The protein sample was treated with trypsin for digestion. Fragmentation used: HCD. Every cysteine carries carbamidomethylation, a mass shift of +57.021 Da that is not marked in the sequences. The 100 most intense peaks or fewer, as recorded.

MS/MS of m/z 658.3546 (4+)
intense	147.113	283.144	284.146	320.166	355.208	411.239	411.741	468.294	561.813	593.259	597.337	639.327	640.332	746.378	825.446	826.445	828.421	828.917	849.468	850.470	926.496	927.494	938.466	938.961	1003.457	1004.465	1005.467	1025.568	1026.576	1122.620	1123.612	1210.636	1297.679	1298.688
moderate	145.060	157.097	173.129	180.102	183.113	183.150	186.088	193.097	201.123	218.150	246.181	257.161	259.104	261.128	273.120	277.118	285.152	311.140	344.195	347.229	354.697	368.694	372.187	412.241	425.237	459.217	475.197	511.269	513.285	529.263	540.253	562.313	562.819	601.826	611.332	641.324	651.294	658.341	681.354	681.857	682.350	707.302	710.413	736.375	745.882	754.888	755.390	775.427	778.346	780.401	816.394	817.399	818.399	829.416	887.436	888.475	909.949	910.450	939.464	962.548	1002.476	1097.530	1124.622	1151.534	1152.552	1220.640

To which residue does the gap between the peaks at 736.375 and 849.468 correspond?
The gap amounts to 113.093; the matching residue is leucine or isoleucine (L/I) at residue mass 113.084.

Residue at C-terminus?
K (lysine).

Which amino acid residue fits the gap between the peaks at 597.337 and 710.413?
The separation is 113.076, consistent with leucine or isoleucine (L/I) at residue mass 113.084.

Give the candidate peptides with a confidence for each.
IM(ox)IHQPLLSGGGLSGQVTDIEIHAK - 0.99

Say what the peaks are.
147.11: y1 +K | 218.15: y2 +A | 355.21: y3 +H | 468.29: y4 +I | 597.34: y5 +E | 710.41: y6 +I | 825.45: y7 +D | 926.50: y8 +T | 1025.57: y9 +V | 513.29: y9(2+) | 1210.64: y11 +GQ | 1297.68: y12 +S | 261.13: b2 +IM(ox) | 511.27: b4 +IH | 639.33: b5 +Q | 320.17: b5(2+) | 736.38: b6 +P | 368.69: b6(2+) | 849.47: b7 +L | 425.24: b7(2+) | 962.55: b8 +L | 1220.64: b12 | 201.12: y2-17 | 601.83: b12-18(2+) | 611.33: a5 | 145.06: SG internal | 186.09: GQ internal | 259.10: SGGG internal | 273.12: SGQ internal | 372.19: SGQV internal | 640.33: b5 iso1 | 826.45: y7 iso1 | 850.47: b7 iso1 | 927.49: y8 iso1 | 1026.58: y9 iso1 | 1298.69: y12 iso1